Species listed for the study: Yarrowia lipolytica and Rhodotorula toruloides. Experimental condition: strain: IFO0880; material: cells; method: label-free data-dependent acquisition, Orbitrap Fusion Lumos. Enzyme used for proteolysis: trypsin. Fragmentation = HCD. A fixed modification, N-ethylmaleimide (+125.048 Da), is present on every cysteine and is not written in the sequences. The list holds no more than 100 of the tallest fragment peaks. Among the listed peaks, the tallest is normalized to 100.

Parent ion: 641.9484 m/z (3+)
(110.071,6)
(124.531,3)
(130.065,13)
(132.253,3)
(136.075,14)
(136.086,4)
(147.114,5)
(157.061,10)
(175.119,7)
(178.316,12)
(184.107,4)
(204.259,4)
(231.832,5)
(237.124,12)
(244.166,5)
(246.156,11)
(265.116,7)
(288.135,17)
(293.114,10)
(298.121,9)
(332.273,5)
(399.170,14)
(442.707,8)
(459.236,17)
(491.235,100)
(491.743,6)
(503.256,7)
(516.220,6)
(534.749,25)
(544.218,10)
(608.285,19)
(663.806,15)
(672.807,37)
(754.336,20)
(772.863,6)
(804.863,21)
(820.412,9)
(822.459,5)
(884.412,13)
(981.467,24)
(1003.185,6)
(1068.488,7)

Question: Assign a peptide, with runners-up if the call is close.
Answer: EWTYEFSPPM[Oxidation]HAGEAR (99%)

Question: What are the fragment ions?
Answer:
175.12  y1
246.16  y2
503.26  y5
884.41  y8
442.71  y8++
981.47  y9
491.24  y9++
1068.49  y10
534.75  y10++
608.29  y11++
672.81  y12++
754.34  y13++
804.86  y14++
820.41  y8-CH4SO
459.24  y9-CH4SO++
663.81  y12-H2O++
772.86  y14-CH4SO++
298.12  b2-H2O
399.17  b3-H2O
288.14  a2
293.11  int YE
110.07  immonium H
136.08  immonium Y

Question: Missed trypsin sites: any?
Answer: The peptide contains none.

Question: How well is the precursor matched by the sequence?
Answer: The m/z calculates to 641.9492, so the error is -1.2 ppm.

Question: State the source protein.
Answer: FGENESH: predicted gene_8.73 protein (FGENESH: predicted gene_8.73, A0A0K3CIA7, Rhodotorula toruloides), residues 90 to 105 (other genes whose proteins hold it: 3).

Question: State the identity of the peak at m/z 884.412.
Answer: m/z 884.412 is identified as y8, representing the last 8 residues (PMHAGEAR), charge 1+.